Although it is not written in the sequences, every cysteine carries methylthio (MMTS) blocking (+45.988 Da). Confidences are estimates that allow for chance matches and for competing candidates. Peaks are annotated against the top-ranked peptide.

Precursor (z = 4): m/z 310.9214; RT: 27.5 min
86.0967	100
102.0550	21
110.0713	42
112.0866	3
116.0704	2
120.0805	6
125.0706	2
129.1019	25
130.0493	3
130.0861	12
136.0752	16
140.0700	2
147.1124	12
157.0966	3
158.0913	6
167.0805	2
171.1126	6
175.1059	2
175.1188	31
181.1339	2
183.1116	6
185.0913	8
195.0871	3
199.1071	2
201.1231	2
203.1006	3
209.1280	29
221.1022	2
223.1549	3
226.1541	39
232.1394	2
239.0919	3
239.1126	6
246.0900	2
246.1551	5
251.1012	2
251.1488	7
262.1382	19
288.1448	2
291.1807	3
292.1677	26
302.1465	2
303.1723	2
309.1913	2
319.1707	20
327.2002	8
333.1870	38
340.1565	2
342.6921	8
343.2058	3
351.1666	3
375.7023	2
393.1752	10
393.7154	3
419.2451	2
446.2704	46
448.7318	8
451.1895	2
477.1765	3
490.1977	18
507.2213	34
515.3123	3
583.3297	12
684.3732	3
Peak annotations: 175.1188 [y1 +R]; 246.1551 [y2 +A]; 333.1870 [y3 +S]; 446.2704 [y4 +L]; 583.3297 [y5 +H]; 292.1677 [y5^2+]; 684.3732 [y6 +T]; 342.6921 [y6^2+]; 226.1541 [b2 +KP]; 327.2002 [b3 +T]; 158.0913 [y1-NH3]; 448.7318 [y8-H2O^2+]; 209.1280 [b2-NH3]; 309.1913 [b3-H2O]; 171.1126 [int(PT-CO)]; 175.1059 [int(TT-CO)]; 183.1116 [int(LS-H2O)]; 185.0913 [int(TT-H2O)]; 199.1071 [int(PT)]; 201.1231 [int(LS)]; 203.1006 [int(TT)]; 221.1022 [int(TH-H2O)]; 223.1549 [int(HL-CO)]; 239.1126 [int(TH)]; 251.1488 [int(HL)]; 86.0967 [immonium L/I]; 102.0550 [immonium E]; 110.0713 [immonium H]; 112.0866 [immonium R-NH3]
Sequence: KPTETTHLSAR
Confidence in the match: 99%
PTMs: none
Elemental formula: C52H89N17O18
Precursor error: -0.5 ppm
Bond coverage: 8 of 10
Source protein: Ergosterol biosynthetic protein 28 (ERG28, P40030)
Taxon: Saccharomyces cerevisiae
Observed mass: 1239.656 Da
Order not fixed by the main ion series: K1-P2, E4-T5

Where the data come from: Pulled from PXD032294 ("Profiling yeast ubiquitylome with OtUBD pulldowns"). Material from Saccharomyces cerevisiae was analysed. Protein digestion was performed with trypsin. The instrument used was Q Exactive.